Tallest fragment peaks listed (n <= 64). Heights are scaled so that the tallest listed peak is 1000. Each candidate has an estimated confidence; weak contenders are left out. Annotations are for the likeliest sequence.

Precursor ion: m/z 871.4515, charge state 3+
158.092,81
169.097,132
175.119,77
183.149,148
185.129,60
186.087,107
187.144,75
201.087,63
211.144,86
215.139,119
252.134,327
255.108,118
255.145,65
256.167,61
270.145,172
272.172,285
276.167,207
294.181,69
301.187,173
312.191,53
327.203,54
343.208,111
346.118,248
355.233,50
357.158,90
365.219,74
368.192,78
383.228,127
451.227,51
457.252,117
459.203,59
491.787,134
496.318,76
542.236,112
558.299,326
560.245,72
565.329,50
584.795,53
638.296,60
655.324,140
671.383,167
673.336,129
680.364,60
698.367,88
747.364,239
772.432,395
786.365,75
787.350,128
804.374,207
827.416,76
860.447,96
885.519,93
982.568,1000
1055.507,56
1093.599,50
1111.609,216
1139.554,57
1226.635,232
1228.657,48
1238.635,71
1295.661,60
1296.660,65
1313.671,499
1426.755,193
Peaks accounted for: 175.119 y1 +R; 272.172 y2 +P; 343.208 y3 +A; 457.252 y4 +N; 558.299 y5 +T; 671.383 y6 +L; 772.432 y7 +T; 885.519 y8 +L; 982.568 y9 +P; 491.787 y9²⁺; 1111.609 y10 +E; 1226.635 y11 +D; 1313.671 y12 +S; 1426.755 y13 +L; 186.087 b2 +NA; 346.118 b3 +C(+57.02); 459.203 b4 +L; 560.245 b5 +T; 673.336 b6 +L; 804.374 b7 +M; 255.145 y2-NH3; 1093.599 y10-H2O; 1295.661 y12-H2O; 542.236 b5-H2O; 655.324 b6-H2O; 786.365 b7-H2O; 787.350 b7-NH3; 1055.507 b10-H2O; 158.092 a2; 169.097 internal-PA; 183.149 internal-PL-CO; 187.144 internal-LT-CO; 211.144 internal-PL; 215.139 internal-LT; 252.134 internal-PAT-H2O; 270.145 internal-PAT; 294.181 internal-PLT-H2O; 312.191 internal-PLT; 383.228 internal-PATL; 1296.660 y12-H2O+i
Hits:
- NAC(+57.02)LTLMPATLLSDEPLTLTNAPR (very strong)
Mods: carbamidomethylation on C3
Calculated monoisotopic mass: 2611.3350 Da
Mass error: -0.9 ppm
Intensity explained: 77%
Cleavages seen: 19 of 23
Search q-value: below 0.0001
Protein match: UDP-N-acetylglucosamine 1-carboxyvinyltransferase (murA, Q5LL90)

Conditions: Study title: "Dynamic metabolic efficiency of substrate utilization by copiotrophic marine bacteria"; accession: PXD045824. Organisms in this study: Alteromonas macleodii and Ruegeria pomeroyi DSS-3. Sample conditions: strain: DSS-3; material: cells; medium: acetate. The digest was prepared with trypsin. Acquired on Orbitrap Fusion.